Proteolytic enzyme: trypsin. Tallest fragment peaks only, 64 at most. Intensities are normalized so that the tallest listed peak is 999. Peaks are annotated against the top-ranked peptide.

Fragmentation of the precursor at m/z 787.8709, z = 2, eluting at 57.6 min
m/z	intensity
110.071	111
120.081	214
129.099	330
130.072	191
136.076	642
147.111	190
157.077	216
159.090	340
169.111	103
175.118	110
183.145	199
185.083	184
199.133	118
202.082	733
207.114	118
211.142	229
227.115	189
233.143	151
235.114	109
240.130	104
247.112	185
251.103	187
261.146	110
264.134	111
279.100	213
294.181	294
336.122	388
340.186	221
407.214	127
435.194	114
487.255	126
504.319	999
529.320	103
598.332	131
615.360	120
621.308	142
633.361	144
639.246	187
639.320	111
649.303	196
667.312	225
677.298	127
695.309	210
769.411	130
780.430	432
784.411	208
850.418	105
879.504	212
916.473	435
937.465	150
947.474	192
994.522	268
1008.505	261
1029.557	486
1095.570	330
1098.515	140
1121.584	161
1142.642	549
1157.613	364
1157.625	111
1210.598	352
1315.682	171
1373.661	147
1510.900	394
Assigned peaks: y1 147.111 | y2 294.181 | y4 504.319 | y5 633.361 | y6 780.430 | y7 879.504 | y8 994.522 | y9 1095.570 | y10 1210.598 | y11 1373.661 | b2 202.082 | internal-FEPL 487.255 | Imm-F 120.081 | Imm-Y 136.076
Sequence: SNYDTDVFEPLFK
Estimated confidence: 0.99
Modifications: none; Elemental formula: C73H103N15O24; Monoisotopic mass: 1573.7300 Da; Mass error: -1.8 ppm; Explained intensity: 34%; Cleavages seen: 10 of 12; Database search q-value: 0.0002; Measured neutral mass: 1573.727 Da
Likely interfering peptide: IPELLASGMVDSLTK (2+, m/z 787.43): b2 211.142 | b3 340.186 | y9 937.465 | y10 1008.505 | y11 1121.584